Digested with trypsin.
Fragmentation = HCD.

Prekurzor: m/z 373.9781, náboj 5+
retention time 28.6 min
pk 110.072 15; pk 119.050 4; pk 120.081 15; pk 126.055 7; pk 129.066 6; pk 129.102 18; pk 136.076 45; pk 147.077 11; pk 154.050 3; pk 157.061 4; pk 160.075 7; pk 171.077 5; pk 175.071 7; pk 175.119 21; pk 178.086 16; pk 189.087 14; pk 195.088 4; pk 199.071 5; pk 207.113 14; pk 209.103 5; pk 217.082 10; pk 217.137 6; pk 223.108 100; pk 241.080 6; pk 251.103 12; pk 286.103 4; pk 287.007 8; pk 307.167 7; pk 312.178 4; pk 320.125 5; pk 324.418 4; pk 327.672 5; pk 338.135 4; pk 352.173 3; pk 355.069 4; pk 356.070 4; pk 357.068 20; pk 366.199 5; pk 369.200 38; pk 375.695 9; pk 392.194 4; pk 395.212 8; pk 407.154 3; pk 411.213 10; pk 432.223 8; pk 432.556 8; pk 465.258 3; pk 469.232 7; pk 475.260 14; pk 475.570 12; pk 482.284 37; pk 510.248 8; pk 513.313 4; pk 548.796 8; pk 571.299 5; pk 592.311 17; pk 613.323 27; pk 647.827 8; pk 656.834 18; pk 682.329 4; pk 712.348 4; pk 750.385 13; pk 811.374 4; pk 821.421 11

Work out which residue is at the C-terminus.
It is arginine (R).

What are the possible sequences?
SYSSEESFKAHMLGHR (prob. 99%)

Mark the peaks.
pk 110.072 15 imm. H; pk 119.050 4 none; pk 120.081 15 imm. F; pk 126.055 7 none; pk 129.066 6 none; pk 129.102 18 none; pk 136.076 45 imm. Y; pk 147.077 11 int. SS-28; pk 154.050 3 none; pk 157.061 4 int. SS-18; pk 160.075 7 none; pk 171.077 5 none; pk 175.071 7 int. SS; pk 175.119 21 y1; pk 178.086 16 none; pk 189.087 14 int. SE-28; pk 195.088 4 int. GH; pk 199.071 5 int. SE-18; pk 207.113 14 none; pk 209.103 5 int. AH; pk 217.082 10 int. SE; pk 217.137 6 none; pk 223.108 100 a2; pk 241.080 6 none; pk 251.103 12 b2; pk 286.103 4 none; pk 287.007 8 none; pk 307.167 7 y5^2; pk 312.178 4 y2; pk 320.125 5 b3-18; pk 324.418 4 none; pk 327.672 5 none; pk 338.135 4 b3; pk 352.173 3 y3-17; pk 355.069 4 none; pk 356.070 4 none; pk 357.068 20 none; pk 366.199 5 y9^3; pk 369.200 38 y3; pk 375.695 9 y6^2; pk 392.194 4 none; pk 395.212 8 y10^3; pk 407.154 3 b4-18; pk 411.213 10 y7^2; pk 432.223 8 none; pk 432.556 8 none; pk 465.258 3 y4-17; pk 469.232 7 none; pk 475.260 14 y8^2; pk 475.570 12 none; pk 482.284 37 y4; pk 510.248 8 y13^3; pk 513.313 4 none; pk 548.796 8 y9^2; pk 571.299 5 none; pk 592.311 17 y10^2; pk 613.323 27 y5; pk 647.827 8 y11-18^2; pk 656.834 18 y11^2; pk 682.329 4 none; pk 712.348 4 y12-18^2; pk 750.385 13 y6; pk 811.374 4 none; pk 821.421 11 y7

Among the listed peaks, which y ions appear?
y1, y2, y3, y4, y5, y6, y7, y8, y9, y10, y11 and y13.